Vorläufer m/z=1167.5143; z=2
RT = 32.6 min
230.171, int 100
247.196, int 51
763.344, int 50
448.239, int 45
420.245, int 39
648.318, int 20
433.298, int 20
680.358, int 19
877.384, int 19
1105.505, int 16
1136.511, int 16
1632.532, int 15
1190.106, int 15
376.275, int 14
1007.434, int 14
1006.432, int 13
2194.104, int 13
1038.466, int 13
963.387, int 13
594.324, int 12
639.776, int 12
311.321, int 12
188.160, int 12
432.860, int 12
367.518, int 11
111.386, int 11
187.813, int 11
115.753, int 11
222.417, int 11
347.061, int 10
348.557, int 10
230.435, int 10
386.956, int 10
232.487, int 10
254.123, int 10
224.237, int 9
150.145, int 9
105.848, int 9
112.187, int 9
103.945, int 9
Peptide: [TMT6plex]-W[Dioxidation]AEDNEVQNC[Carbamidomethyl]M[Oxidation]SC[Carbamidomethyl]GK[TMT6plex], 90%
Calculated mass: 2333.0128 Da; Precursor error: +0.5 ppm; Bonds covered: 9 of 14; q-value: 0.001; Protein match: Early endosome antigen 1 (Eea1, Q8BL66); Location: 1349-1363; Protein's organism: Mus musculus; Neutral mass: 2333.014 Da; Order not shown by the fragments: A2-E3, Q8-M11, S12-C13
Ions assigned:
230.171,cleaved tag
376.275,y1
420.245,a1
433.298,y2
448.239,b1
648.318,b3
680.358,y4
763.344,b4
877.384,b5
1006.432,b6
1007.434,b6+i
1105.505,b7

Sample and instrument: The biological source of the sample is Mus musculus. Recorded for this sample: strain: C57BL/6 background; material: tibialis anterior muscle; health: mixed: healthy and Duchenne muscular dystrophy models; time: 16 weeks of age; multiplexed genotypes: wild type, mdx, mdx52 (3 mice each); fraction: IEF fraction 26. Digestion was done with trypsin. Mass spectrometer: Q Exactive. Fragmentation method: HCD.